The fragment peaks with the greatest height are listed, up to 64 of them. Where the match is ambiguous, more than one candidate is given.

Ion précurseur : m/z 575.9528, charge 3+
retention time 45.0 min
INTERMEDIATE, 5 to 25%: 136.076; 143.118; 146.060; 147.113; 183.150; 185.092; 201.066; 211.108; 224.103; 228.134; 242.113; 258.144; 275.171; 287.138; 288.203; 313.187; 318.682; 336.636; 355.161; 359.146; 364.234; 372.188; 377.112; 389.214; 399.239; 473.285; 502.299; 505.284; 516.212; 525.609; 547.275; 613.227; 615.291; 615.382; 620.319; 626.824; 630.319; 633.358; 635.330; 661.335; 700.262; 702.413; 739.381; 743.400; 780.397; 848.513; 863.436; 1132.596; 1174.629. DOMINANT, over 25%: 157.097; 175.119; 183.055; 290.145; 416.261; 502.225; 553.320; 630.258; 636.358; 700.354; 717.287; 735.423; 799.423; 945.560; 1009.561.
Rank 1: SPGVM[+15.9949]DNPLVM[+15.9949]HQLR, very high
Modified residues: oxidation on M5 and oxidation on M11; Elemental formula: C72H120N22O23S2; Calculated mass: 1724.8338 Da; Precursor error: +1.6 ppm; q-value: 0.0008; Source protein: Myosin-7 (Myh7, Q91Z83); Residues: 680-694; Organism: Mus musculus; Measured neutral mass: 1724.837 Da
Annotated peaks: 157.10 (a2) | 175.12 (y1) | 185.09 (b2) | 224.10 (b3-H2O) | 242.11 (b3) | 288.20 (y2) | 377.11 (internal-M[+15.9949]DN) | 399.24 (y3-NH3) | 416.26 (y3) | 473.29 (y8-CH4SO²⁺) | 505.28 (y8²⁺) | 516.21 (internal-PGVM[+15.9949]D) | 553.32 (y4) | 630.26 (internal-PGVM[+15.9949]DN) | 636.36 (y5-CH4SO) | 700.26 (b7-NH3) | 700.35 (y5) | 717.29 (b7) | 735.42 (y6-CH4SO) | 799.42 (y6) | 848.51 (y7-CH4SO) | 945.56 (y8-CH4SO) | 1009.56 (y8) | 1174.63 (y10-CH4SO)
Another precursor seems to contribute: VQLLHSQNTSLINQK (3+), giving 147.11 (y1) | 228.13 (b2) | 275.17 (y2) | 389.21 (y3) | 502.30 (y4) | 615.38 (y5) | 702.41 (y6) | 1132.60 (y10)

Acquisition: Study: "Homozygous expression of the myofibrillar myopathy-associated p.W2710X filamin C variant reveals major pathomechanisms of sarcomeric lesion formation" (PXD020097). Sampled organism(s): Mus musculus. Experimental condition: material: soleus muscle fiber sarcoplasm, laser-microdissected; extract: tryptic digest. Cleavage enzyme: trypsin. Instrument: Q Exactive.